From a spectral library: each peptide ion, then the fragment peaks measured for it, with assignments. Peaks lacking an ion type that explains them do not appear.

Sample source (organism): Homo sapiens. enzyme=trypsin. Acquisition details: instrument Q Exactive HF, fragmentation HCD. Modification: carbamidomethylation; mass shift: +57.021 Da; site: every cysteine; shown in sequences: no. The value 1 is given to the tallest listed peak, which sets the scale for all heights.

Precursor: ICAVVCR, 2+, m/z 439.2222
[72.081, 0.26] immonium V, [86.097, 1.00] immonium L/I, [133.043, 0.04] immonium C(cam), [175.119, 0.08] y1, [246.128, 0.03] a2,
[274.121, 0.05] b2, [318.125, 0.03] y2-NH3, [345.161, 0.02] b3, [434.217, 0.06] y3, [533.285, 0.09] y4,
[604.323, 0.27] y5, [764.353, 0.15] y6
How sure: very likely

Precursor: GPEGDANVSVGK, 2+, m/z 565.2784
[84.045, 0.41] immonium E-H2O, [84.081, 0.47] immonium K-NH3, [102.055, 0.86] immonium E, [127.087, 1.00] a2, [129.102, 0.84] y1-H2O,
[130.086, 0.16] y1-NH3, [147.112, 0.35] y1, [155.081, 0.96] b2, [186.124, 0.12] y2-H2O, [204.134, 0.46] y2,
[256.130, 0.12] a3, [284.123, 0.31] b3, [303.202, 0.14] y3, [390.234, 0.46] y4, [489.302, 0.11] y5,
[536.769, 0.17] y11++, [603.346, 0.10] y6, [674.385, 0.21] y7, [789.410, 0.20] y8, [846.429, 0.72] y9,
[957.455, 0.17] y10-H2O, [975.478, 0.33] y10
How sure: near certain